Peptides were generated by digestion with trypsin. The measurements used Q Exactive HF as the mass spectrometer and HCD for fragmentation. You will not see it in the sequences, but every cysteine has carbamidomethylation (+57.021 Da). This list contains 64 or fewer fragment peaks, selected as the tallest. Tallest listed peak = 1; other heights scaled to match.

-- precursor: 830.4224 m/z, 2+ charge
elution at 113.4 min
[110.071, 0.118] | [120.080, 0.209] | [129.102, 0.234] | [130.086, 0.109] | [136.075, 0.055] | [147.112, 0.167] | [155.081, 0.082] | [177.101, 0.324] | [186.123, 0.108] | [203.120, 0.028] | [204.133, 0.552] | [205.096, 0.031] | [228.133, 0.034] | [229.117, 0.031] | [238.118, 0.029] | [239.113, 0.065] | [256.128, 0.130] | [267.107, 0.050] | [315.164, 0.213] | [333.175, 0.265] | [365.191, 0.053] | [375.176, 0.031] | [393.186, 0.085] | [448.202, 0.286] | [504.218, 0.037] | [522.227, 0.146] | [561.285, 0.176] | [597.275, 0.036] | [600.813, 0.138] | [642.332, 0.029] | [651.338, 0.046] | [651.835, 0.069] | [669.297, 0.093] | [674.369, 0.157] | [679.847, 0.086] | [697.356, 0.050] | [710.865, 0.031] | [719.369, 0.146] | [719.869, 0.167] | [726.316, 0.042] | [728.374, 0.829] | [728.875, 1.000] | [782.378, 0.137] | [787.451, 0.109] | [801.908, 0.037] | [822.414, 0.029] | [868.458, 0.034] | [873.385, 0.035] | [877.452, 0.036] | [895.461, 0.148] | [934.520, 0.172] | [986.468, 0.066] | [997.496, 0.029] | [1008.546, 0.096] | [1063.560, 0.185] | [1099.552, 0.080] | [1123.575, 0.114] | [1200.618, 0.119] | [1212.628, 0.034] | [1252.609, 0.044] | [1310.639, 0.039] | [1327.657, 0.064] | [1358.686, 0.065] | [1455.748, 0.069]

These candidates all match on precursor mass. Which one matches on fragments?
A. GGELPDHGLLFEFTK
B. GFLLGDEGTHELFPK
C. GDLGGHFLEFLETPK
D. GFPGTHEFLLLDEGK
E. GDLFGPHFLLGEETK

D
Ion types: b and y; matched: 2 for A, 5 for B, 2 for C, 25 for D and 3 for E.

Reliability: high
Peak identities: 110.07 [immonium H], 120.08 [immonium F], 129.10 [y_1-H2O], 130.09 [y_1-NH3], 147.11 [y_1], 155.08 [int(PG)], 177.10 [a_2], 186.12 [y_2-H2O], 204.13 [y_2], 205.10 [b_2], 229.12 [int(LD)], 238.12 [int(PGT-H2O)], 239.11 [int(TH)], 256.13 [int(PGT)], 267.11 [int(HE)], 315.16 [y_3-H2O], 333.18 [y_3], 393.19 [int(PGTH)], 448.20 [y_4], 522.23 [int(PGTHE)], 561.29 [y_5], 597.28 [b_6], 600.81 [y_10++], 642.33 [y_11-H2O++], 651.34 [y_11++], 651.84 [y_11++ 13C], 669.30 [int(PGTHEF)], 674.37 [y_6], 679.85 [y_12++], 719.37 [y_13-H2O++], 719.87 [y_13-H2O++ 13C], 726.32 [b_7], 728.37 [y_13++], 728.88 [y_13++ 13C], 787.45 [y_7], 801.91 [y_14++], 873.39 [b_8], 934.52 [y_8], 986.47 [b_9], 1063.56 [y_9], 1099.55 [b_10], 1200.62 [y_10], 1212.63 [b_11], 1327.66 [b_12], 1358.69 [y_12], 1455.75 [y_13]